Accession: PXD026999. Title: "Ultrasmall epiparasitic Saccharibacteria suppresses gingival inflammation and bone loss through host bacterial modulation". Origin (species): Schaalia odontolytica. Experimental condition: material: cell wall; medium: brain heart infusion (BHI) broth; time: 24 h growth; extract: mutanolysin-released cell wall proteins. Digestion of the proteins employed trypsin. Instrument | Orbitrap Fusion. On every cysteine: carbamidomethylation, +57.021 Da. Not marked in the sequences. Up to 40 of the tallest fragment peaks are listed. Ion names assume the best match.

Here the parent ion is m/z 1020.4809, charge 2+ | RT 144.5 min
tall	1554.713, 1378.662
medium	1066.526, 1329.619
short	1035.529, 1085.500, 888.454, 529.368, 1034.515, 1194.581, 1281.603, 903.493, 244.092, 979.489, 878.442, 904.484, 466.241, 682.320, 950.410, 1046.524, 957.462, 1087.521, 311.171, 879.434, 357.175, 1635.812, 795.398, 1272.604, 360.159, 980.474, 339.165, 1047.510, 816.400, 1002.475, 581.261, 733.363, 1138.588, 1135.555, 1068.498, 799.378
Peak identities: 466.241 -> y4, 581.261 -> y5 +D, 682.320 -> y6 +T, 795.398 -> y7 +L, 1272.604 -> y11, 1329.619 -> y12 +G, 1554.713 -> y15 +PGA, 244.092 -> b2 +EN, 357.175 -> b3 +I, 1068.498 -> y9-H2O, 339.165 -> b3-H2O
Assignment: ENIEPGAGGEYQLTDGYAR (confidence 0.90)
Modifications: none
Formula: C87H130N24O33
Monoisotopic mass: 2038.9232 Da
Error: +11.8 ppm
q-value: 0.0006
Neutral mass: 2038.947 Da
Cleavage: one end was not made by the enzyme